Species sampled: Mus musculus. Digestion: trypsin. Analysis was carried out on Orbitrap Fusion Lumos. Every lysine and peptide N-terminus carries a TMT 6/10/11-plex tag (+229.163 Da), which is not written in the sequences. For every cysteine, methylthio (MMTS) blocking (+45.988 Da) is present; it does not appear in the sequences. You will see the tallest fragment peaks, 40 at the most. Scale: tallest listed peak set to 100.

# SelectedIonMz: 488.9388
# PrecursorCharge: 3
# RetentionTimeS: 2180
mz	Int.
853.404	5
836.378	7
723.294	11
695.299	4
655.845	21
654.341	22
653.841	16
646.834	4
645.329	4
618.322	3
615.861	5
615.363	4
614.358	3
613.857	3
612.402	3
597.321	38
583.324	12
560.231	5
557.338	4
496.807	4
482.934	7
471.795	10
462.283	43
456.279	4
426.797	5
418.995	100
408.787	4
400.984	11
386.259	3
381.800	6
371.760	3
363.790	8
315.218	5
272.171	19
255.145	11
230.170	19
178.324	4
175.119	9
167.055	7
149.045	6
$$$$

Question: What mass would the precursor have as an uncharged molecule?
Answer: The calculation (m/z − 1.00728) × 3 returns 1463.795 Da.

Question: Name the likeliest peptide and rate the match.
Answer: Y[+79.9663]SYLKPR
Certainty: almost certain, 99%
Lower-ranked matches: nothing close

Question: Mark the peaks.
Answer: 175.119 -> y1, 230.170 -> tag ion, 255.145 -> y2-NH3, 272.171 -> y2, 315.218 -> y3^2, 371.760 -> y4^2, 456.279 -> precursor-H3PO4^3, 482.934 -> precursor-H2O^3, 496.807 -> y6^2, 560.231 -> b2, 597.321 -> b5^2, 612.402 -> y3-NH3, 695.299 -> a3, 723.294 -> b3, 836.378 -> b4